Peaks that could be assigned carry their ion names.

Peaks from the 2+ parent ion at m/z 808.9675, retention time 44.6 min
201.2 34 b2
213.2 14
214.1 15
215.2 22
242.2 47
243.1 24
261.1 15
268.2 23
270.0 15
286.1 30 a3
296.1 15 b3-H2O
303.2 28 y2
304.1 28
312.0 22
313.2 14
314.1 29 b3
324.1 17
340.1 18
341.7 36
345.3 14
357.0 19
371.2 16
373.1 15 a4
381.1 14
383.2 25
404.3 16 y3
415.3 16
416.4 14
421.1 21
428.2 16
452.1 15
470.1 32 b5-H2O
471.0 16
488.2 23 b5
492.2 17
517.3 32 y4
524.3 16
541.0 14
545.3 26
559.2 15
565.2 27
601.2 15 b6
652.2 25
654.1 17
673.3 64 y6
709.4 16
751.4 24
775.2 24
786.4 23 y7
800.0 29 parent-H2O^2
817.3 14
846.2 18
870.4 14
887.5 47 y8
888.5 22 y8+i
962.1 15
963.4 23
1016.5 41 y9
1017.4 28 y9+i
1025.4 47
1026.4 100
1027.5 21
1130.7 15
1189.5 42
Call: EALSSLETLGVITRK
Confidence: 0.99
Runners-up: nothing close
PTMs: none | Precursor mass error: +3.7 ppm | Share of listed intensity explained: 34% | Cleavages seen: 10 of 14 | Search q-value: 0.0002 | Species: Bacillus subtilis | Order not fixed by the main ion series: E1-A2, G10-V11, R14-K15

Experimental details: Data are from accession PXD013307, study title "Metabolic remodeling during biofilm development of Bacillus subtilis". Species of origin: Bacillus subtilis subsp. subtilis NCIB 3610 = ATCC 6051 = DSM 10. Experimental condition: strain: NCIB 3610; material: pellicle biofilm cells; time: 32 h. The proteins had been digested by trypsin. Spectra were acquired by HCD fragmentation. Low-resolution MS/MS; allow 0.5 m/z on fragment masses.